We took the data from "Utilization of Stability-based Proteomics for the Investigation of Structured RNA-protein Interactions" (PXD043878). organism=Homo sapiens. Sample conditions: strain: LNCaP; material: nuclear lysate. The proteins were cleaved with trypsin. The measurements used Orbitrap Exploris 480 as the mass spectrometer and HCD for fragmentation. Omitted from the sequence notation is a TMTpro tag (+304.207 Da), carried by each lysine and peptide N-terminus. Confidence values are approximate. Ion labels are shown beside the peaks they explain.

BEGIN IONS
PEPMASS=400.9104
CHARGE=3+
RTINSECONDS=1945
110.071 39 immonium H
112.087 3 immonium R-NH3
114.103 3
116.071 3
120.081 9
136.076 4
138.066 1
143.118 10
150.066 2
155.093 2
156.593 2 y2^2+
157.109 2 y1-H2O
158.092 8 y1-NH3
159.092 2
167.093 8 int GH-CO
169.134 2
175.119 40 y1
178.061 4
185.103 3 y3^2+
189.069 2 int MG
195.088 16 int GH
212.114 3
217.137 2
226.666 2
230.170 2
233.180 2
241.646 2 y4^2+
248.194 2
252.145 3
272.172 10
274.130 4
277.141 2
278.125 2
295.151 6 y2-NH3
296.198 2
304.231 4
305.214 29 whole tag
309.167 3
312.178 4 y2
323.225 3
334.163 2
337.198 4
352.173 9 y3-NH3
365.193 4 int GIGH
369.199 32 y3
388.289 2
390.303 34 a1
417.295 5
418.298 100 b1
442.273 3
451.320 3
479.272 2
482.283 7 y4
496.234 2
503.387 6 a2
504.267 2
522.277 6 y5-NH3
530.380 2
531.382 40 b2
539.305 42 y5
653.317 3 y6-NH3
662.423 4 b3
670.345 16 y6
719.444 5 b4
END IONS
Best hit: LIMGIGHR
Confidence: very high, 99%
Mods: only the fixed ones; Molecular formula: C47[13C]7H94N14[15N]2O12S; Calculated mass: 1199.7133 Da; From protein: ATP-citrate synthase (ACLY, P53396); Observed mass: 1199.709 Da; Order not shown by the fragments: none